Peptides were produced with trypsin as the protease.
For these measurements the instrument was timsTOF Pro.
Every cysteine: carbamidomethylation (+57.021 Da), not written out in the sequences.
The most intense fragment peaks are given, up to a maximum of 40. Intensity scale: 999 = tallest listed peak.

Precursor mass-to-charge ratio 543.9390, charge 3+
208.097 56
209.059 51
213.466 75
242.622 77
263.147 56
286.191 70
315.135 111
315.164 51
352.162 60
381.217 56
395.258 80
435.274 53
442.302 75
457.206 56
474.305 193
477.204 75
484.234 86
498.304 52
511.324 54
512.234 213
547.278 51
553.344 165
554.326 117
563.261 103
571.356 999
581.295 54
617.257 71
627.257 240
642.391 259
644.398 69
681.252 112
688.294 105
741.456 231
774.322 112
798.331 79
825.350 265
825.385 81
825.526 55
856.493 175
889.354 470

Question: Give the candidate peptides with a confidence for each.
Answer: HAM(ox)GVDFDVAPSLVR [0.99]

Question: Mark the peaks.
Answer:
y4	474.305
a5	484.234
b5	512.234
y5-18	553.344
y5-17	554.326
b6-64	563.261
y5	571.356
b6	627.257
y6	642.391
y7	741.456
b7	774.322
b8-64	825.350
y8	856.493
b8	889.354

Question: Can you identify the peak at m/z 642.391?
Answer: At m/z 642.391 the ion is y6, which denotes the last 6 residues (APSLVR), charge 1+.

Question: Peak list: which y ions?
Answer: y4, y5, y6, y7 and y8.